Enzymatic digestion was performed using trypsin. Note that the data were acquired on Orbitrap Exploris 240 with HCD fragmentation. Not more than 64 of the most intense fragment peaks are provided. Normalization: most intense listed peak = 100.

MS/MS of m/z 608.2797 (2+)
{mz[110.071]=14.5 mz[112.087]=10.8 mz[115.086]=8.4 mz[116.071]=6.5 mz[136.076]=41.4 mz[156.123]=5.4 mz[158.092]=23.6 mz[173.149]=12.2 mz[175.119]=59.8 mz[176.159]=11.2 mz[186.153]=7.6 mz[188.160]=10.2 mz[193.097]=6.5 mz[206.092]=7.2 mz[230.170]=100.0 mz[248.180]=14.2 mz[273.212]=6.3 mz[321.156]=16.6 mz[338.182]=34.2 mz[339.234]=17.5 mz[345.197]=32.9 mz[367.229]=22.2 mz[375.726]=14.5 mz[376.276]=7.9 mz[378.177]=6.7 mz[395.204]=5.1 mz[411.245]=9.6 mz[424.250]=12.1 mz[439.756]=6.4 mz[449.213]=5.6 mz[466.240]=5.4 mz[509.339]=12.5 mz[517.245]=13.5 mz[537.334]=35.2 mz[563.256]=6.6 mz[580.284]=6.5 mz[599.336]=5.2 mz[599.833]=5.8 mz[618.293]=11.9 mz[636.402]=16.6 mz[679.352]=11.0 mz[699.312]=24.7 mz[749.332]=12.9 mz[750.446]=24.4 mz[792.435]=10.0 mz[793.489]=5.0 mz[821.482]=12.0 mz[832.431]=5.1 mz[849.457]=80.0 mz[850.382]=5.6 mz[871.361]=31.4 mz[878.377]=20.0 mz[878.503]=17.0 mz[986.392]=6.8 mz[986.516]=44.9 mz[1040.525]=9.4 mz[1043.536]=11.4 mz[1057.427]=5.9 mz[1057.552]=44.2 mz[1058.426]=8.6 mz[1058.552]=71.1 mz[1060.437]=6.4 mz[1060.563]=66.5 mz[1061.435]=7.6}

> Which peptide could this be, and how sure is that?
[TMT6plex]-N[Deamidated]GDTMEYR 99%

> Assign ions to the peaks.
immonium R-NH3	112.09
immonium Y	136.08
y1-NH3	158.09
y1	175.12
cleaved tag	230.17
y2-NH3	321.16
y2	338.18
b1	345.20
y3-H2O	449.21
b3	517.25
b4	618.29
y5	699.31
b5	749.33
a6	850.38
y7	871.36
b6	878.38